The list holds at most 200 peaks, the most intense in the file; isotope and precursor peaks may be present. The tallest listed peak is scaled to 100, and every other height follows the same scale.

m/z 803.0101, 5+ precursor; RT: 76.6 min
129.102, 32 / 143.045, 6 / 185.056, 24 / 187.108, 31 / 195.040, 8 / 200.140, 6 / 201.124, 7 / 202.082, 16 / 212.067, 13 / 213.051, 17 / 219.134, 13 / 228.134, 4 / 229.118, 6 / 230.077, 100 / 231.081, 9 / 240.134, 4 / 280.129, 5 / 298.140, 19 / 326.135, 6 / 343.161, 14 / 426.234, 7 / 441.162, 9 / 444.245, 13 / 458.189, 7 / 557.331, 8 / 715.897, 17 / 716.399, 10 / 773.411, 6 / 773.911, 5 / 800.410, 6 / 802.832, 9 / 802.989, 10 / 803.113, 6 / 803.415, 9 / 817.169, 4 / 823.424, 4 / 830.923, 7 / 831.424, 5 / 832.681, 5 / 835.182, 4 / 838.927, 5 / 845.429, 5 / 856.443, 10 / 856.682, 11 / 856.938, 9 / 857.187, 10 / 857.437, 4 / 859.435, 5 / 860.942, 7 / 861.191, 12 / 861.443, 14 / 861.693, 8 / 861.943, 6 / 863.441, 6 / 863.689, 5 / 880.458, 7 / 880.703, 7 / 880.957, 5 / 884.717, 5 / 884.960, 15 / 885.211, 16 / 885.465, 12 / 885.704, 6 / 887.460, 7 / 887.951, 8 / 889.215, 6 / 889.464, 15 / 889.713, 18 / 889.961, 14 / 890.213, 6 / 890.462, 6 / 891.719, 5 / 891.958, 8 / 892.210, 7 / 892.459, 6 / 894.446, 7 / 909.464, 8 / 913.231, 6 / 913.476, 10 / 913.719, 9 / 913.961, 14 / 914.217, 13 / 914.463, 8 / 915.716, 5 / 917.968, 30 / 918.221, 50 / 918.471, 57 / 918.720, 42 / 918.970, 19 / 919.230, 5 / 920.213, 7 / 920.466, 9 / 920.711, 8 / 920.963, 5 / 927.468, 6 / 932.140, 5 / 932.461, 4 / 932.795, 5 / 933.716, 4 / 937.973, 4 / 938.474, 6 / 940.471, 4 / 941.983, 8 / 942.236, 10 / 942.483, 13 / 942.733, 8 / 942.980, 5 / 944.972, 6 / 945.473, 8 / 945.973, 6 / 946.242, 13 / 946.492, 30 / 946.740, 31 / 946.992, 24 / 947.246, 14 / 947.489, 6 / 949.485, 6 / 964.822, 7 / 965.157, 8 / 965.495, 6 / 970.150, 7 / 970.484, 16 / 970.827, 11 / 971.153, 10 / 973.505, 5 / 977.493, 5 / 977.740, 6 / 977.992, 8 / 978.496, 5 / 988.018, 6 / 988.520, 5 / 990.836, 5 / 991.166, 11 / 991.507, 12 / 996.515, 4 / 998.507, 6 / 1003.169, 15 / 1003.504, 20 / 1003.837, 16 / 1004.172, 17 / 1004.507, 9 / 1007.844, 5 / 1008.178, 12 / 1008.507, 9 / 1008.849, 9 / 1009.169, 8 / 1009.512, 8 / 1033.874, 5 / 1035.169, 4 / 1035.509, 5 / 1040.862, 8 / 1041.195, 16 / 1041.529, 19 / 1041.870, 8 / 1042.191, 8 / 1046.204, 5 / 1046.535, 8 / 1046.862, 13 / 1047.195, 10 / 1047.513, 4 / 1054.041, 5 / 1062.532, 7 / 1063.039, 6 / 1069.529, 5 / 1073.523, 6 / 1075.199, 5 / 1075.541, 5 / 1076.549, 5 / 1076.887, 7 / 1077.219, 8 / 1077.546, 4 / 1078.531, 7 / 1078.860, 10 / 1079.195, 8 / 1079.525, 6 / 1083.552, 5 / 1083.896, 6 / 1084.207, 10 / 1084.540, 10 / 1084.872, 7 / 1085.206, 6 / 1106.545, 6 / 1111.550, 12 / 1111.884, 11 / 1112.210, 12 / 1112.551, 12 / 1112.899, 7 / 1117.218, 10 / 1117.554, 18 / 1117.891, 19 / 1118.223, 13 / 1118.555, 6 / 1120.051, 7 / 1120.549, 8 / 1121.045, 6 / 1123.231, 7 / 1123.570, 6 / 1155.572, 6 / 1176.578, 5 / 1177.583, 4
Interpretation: DNIDLNVEKPNKRVNELMNNDDERSPSIVKESVIS [0.90]
Modified residues: none | Theoretical neutral mass: 4010.0015 Da | Share of listed intensity explained: 24% | Cleavages seen: 13 of 34 | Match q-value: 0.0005 | Protein: Kinesin-like protein KIF20B isoform X1 (LOC113499871, A0A7E5W7P1) | Location: 1086-1120 | Taxon: Trichoplusia ni | Order taken from the database: D1-N2, L5-V7, E8-K9, P10-N11, K12-M18, E23-I28, K30-V33, I34-S35
Interpreted peaks: 201.124 (y2-H2O), 202.082 (a2), 212.067 (b2-H2O), 213.051 (b2-NH3), 219.134 (y2), 230.077 (b2), 231.081 (b2 iso1), 326.135 (b3-NH3), 343.161 (b3), 441.162 (b4-NH3), 444.245 (VKES internal), 458.189 (b4), 715.897 (y13^2), 716.399 (y13^2 iso1), 773.411 (y14^2), 773.911 (y14^2 iso1), 830.923 (y15^2), 831.424 (y15^2 iso1), 920.466 (y24^3), 944.972 (y17^2), 945.473 (y17^2 iso1), 945.973 (y17^2 iso2), 988.018 (b17-NH3^2), 988.520 (b17-NH3^2 iso1), 990.836 (y26^3), 991.166 (y26^3 iso1), 991.507 (y26^3 iso2), 1003.504 (precursor^4), 1076.549 (y28^3), 1076.887 (y28^3 iso1), 1077.219 (y28^3 iso2), 1077.546 (y28^3 iso3), 1084.207 (b28^3), 1084.540 (b28^3 iso1), 1084.872 (b28^3 iso2), 1085.206 (b28^3 iso3), 1117.218 (b29^3), 1117.554 (b29^3 iso1), 1117.891 (b29^3 iso2), 1118.223 (b29^3 iso3)

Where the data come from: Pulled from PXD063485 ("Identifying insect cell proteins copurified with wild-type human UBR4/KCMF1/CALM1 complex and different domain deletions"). Origin (species): Trichoplusia ni. Sample conditions: strain: High Five cells; material: purified recombinant human UBR4/KCMF1/CALM1 complex with copurified insect proteins; extract: HisTrap affinity and size-exclusion purification. Proteins were digested with Asp-N. The instrument was Orbitrap Exploris 480, and the fragmentation method was HCD.